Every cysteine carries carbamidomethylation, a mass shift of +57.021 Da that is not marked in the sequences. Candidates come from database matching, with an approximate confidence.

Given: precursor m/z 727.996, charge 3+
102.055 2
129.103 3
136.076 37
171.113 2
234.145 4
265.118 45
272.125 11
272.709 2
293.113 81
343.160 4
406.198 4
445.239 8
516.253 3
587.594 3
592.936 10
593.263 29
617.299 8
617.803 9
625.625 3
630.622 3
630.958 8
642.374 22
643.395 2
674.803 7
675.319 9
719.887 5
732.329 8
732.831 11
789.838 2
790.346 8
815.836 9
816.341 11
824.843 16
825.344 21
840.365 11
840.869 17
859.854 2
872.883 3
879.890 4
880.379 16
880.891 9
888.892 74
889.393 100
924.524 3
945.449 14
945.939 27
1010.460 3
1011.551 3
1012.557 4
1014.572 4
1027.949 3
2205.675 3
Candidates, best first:
  YELPTDDDTYEEHRRDK (probable, 90%)
PTMs: none
Molecular formula: C92H136N26O36
Monoisotopic mass: 2180.9611 Da
Bond coverage: 6 of 16
Taxon: Homo sapiens
Observed mass: 2180.966 Da
Marked peaks: 102.06 = imm(E) | 129.10 = y1-H2O | 136.08 = imm(Y) | 265.12 = a2 | 293.11 = b2 | 406.20 = b3 | 617.30 = y9 2+ | 617.80 = y9 2+ 13C | 630.62 = y15 3+ | 732.33 = y11 2+ | 732.83 = y11 2+ 13C | 789.84 = y12 2+ | 816.34 = b7-H2O | 840.37 = y13 2+ | 840.87 = y13 2+ 13C | 879.89 = y14-H2O 2+ | 880.38 = y14-NH3 2+ | 888.89 = y14 2+ | 889.39 = y14 2+ 13C

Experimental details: The sample comes from Homo sapiens. Sample details: method: Q Exactive, LC-MS/MS. The sample was digested using trypsin. For these spectra the fragmentation method was HCD.